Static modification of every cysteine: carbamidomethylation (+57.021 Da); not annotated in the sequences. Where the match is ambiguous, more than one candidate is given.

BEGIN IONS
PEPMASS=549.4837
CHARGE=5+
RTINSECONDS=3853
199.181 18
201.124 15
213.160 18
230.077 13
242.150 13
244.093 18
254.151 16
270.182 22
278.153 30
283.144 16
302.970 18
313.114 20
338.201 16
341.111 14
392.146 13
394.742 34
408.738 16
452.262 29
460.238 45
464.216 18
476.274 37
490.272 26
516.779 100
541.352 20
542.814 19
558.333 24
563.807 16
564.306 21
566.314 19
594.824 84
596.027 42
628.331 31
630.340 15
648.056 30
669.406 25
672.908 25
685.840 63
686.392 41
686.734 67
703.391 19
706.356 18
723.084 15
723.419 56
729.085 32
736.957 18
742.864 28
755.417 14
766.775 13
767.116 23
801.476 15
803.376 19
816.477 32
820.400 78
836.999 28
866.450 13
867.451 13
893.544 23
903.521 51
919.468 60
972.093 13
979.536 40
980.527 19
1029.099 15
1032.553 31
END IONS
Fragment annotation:
213.160  int VI
230.077  int DN
270.182  int GVI
278.153  y2
392.146  int FED
408.738  b7(2+)
460.238  y8(2+)
464.216  y4
490.272  b8(2+)
516.779  y9(2+)
563.807  b9(2+)
564.306  b9(2+) isotope
566.314  y10(2+)
594.824  y11(2+)
628.331  b10(2+)
630.340  y12(2+)
685.840  b11(2+)
703.391  b6
706.356  y6
742.864  b12(2+)
803.376  y7-NH3
816.477  b7
820.400  y7
919.468  y8
979.536  b8
1032.553  y9
Top candidate: RKDGVFLYFEDNAGVIVNNKGEMK
Estimated confidence: 0.99
Modified residues: none; Chemical formula: C122H191N33O37S; Calculated monoisotopic mass: 2742.3799 Da; Error: +0.8 ppm; Intensity explained: 49%; Backbone bonds with an ion: 15 of 23; Protein: Large ribosomal subunit protein uL14 (RPL23, P62829); Organism: Homo sapiens

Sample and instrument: The biological material was derived from Homo sapiens. Sample details: strain: HEK293; material: cells; extract: FLAG immunoprecipitation. Proteolysis: trypsin. Acquisition details: instrument Q Exactive HF, fragmentation HCD.